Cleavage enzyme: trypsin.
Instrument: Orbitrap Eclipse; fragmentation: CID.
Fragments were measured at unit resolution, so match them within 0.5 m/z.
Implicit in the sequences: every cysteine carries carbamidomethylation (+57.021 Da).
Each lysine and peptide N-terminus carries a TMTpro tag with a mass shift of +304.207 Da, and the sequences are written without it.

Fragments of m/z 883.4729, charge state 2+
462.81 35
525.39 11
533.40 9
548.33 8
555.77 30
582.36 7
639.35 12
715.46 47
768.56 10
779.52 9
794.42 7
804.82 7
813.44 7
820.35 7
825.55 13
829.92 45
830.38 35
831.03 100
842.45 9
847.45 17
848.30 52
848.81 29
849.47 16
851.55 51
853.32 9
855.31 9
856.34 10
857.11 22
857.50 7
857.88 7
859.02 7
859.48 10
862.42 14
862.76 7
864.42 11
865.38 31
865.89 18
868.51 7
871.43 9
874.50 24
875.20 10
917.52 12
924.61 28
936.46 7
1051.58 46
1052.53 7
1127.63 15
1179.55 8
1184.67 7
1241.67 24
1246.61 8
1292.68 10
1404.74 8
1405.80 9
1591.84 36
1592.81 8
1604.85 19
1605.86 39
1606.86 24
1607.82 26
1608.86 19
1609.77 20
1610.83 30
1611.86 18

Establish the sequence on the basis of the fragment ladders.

The precursor is at m/z 883.4729, its charge is 2+, and its neutral mass is 1764.931 Da.

Stepping through the y ions from the C-terminus, beginning from water plus a proton (19.018):
y ion 715.46: +696.44 = a stretch of undetermined residues
y ion 830.38: +114.92 = D
y ion 917.52: +87.14 = S
y ion 1127.63: +210.11 = a gap, perhaps L/I + P
y ion 1184.67: +57.04 = G
y ion 1241.67: +57.00 = G
y ion 1404.74: +163.07 = Y
How far from the last y ion to MH+? 361.20 = G with the terminal +304.21

Reading from the N-terminal end, the b series starts at a proton (1.007):
b2 525.39: +524.38 = a gap, perhaps G + Y, after taking off the terminal +304.21
b3 582.36: +56.97 = G
b4 639.35: +56.99 = G
b6 849.47: +210.12 = a gap, perhaps L/I + P
b7 936.46: +86.99 = S
b8 1051.58: +115.12 = D
b9 1179.55: +127.97 = Q
b10 1292.68: +113.13 = L/I
b11 1405.80: +113.12 = L/I
b ion 1591.84: +186.04 = a gap, perhaps W, or A + D, or E + G, or S + V
Step from the last b ion to MH+ less water: 156.09 = R

The steps fix GYGG<gap 210.12>SDQLL<gap 186.04>R, where a mass stands for residues that they leave open. Read L as L or I.

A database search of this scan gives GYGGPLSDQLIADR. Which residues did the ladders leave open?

210.12: PL, 210.137 by calculation
186.04: AD, 186.064 by calculation
The peptide's calculated mass is 1764.933 Da.

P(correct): 99%
Fragment assignments: {"b(2)": 525.39, "b(3)": 582.36, "b(4)": 639.35, "y(6)": 715.46, "y(7)-NH3": 813.44, "y(7)": 830.38, "b(6)": 849.47, "prec-H2O++": 874.50, "y(8)": 917.52, "b(7)": 936.46, "b(8)": 1051.58, "b(8) iso1": 1052.53, "y(10)": 1127.63, "b(9)": 1179.55, "y(11)": 1184.67, "y(12)": 1241.67, "b(10)": 1292.68, "y(13)": 1404.74, "b(11)": 1405.80, "b(13)": 1591.84, "b(13) iso1": 1592.81}